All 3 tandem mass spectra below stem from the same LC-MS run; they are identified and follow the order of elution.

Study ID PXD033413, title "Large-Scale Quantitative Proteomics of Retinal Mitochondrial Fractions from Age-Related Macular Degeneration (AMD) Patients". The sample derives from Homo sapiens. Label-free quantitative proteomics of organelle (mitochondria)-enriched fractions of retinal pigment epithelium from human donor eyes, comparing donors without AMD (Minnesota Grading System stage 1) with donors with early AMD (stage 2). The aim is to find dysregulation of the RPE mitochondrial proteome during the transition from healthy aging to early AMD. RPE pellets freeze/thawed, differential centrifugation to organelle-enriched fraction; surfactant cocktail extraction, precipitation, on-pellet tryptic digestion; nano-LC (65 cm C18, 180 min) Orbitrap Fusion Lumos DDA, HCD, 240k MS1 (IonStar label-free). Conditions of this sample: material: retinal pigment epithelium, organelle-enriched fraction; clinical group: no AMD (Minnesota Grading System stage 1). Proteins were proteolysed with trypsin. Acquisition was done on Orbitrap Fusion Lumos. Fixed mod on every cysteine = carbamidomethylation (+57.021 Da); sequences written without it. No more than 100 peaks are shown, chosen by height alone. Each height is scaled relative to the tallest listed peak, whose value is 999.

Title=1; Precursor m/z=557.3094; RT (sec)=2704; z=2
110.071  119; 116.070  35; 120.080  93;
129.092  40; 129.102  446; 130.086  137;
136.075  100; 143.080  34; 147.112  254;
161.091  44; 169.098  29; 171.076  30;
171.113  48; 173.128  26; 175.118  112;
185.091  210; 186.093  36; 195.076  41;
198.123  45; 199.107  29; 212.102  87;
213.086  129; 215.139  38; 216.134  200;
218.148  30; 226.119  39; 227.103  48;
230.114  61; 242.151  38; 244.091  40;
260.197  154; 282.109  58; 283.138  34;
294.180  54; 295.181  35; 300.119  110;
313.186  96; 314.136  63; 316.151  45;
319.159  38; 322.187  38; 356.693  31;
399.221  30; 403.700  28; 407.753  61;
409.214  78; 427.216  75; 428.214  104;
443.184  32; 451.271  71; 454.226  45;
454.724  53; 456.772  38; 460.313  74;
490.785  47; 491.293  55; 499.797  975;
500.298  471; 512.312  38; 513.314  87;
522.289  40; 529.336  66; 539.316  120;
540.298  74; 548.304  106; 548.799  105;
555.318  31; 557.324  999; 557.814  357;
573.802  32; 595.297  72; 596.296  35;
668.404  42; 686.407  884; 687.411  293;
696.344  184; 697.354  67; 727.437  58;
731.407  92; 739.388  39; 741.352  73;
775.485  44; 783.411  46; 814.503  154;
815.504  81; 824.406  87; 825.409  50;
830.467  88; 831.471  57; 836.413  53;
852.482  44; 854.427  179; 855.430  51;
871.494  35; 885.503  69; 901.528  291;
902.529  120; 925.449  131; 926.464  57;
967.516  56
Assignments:
y1: 147.112
y2: 260.197
y4: 460.313
y6: 686.407
y7: 814.503
y7++: 407.753
y8: 901.528
y8++: 451.271
y9++: 499.797
b2: 213.086
b3: 300.119
b4: 428.214
b8: 854.427
b9: 967.516
y1-H2O: 129.102
y1-NH3: 130.086
y6-H2O: 668.404
b2-H2O: 195.076
b3-H2O: 282.109
b8-H2O: 836.413
a2: 185.091
precursor-H2O++: 548.304
SK-H2O internal: 198.123
PE-CO internal: 199.107
SK internal: 216.134
PE internal: 227.103
PSK internal: 313.186
PES internal: 314.136
PESI internal: 427.216
a2 isotope: 186.093
y9++ isotope: 500.298
y6 isotope: 687.411
y7 isotope: 815.504
b8 isotope: 855.430
y8 isotope: 902.529
Best match: DPSKPESILK
Probability: 99%
Share of listed intensity explained: 55%
Backbone bonds with an ion: 7 of 9
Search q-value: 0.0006
Organism: Homo sapiens
Specificity: one end was not made by the enzyme
Order not shown by the fragments: P5-E6, S7-I8

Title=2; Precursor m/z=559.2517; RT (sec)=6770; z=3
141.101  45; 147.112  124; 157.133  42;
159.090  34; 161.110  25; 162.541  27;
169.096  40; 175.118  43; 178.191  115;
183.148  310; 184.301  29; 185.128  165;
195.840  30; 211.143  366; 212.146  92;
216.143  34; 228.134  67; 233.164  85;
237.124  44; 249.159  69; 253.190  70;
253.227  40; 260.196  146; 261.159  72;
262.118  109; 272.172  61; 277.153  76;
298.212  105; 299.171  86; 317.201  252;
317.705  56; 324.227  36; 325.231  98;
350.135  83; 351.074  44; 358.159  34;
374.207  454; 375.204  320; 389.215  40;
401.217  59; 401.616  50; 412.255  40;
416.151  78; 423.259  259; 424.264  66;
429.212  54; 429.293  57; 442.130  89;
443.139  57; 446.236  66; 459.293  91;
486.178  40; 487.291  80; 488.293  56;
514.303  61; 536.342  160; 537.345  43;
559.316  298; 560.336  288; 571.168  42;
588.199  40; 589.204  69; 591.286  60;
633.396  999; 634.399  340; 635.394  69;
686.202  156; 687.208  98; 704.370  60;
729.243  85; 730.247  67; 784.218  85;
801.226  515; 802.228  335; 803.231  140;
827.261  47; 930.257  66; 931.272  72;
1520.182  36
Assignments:
y1: 147.112
y2: 260.196
y3: 423.259
y4: 536.342
y5: 633.396
y5++: 317.201
b2: 261.159
b3: 389.215
b4: 571.168
b5: 686.202
b6: 801.226
b7: 930.257
a2: 233.164
IPL internal: 324.227
DEI internal: 358.159
PLY internal: 374.207
IPLY internal: 487.291
y5++ isotope: 317.705
y3 isotope: 424.264
y4 isotope: 537.345
y5 isotope: 634.399
b5 isotope: 687.208
b6 isotope: 802.228
b6 2nd isotope: 803.231
Best match: LFQEDDEIPLYLK with an iron(III) ion in place of three protons (+52.911 Da) (unlocalised)
Probability: 90%
Organism: Homo sapiens

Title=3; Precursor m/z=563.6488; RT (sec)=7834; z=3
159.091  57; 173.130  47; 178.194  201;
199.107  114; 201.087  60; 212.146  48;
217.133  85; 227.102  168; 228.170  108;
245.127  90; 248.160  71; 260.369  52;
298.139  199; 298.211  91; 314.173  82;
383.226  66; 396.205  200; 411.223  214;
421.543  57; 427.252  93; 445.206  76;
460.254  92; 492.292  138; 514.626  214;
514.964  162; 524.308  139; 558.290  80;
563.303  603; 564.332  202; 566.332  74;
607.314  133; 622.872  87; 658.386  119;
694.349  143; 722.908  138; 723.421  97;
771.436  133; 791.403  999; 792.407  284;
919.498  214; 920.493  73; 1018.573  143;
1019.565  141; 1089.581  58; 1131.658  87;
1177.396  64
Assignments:
y4: 492.292
y5: 607.314
y6: 694.349
y7: 791.403
y7++: 396.205
y8: 919.498
y8++: 460.254
y9: 1018.573
y10: 1131.658
y10++: 566.332
y11++: 622.872
y12++: 658.386
y13++: 722.908
y14++: 771.436
y14+++: 514.626
b2: 245.127
b4: 445.206
b5: 558.290
a2: 217.133
PE-CO internal: 199.107
EA internal: 201.087
PE internal: 227.102
VK internal: 228.170
PEA internal: 298.139
AII internal: 298.211
EAI internal: 314.173
PEAI internal: 411.223
EAII internal: 427.252
PEAII internal: 524.308
y14+++ isotope: 514.964
y7 isotope: 792.407
Best match: FPEAIIVKPSDIFGR
Probability: 99%
Share of listed intensity explained: 73%
Backbone bonds with an ion: 11 of 14
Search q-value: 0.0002
Organism: Homo sapiens
Specificity: one end was not made by the enzyme
Order not shown by the fragments: I12-R15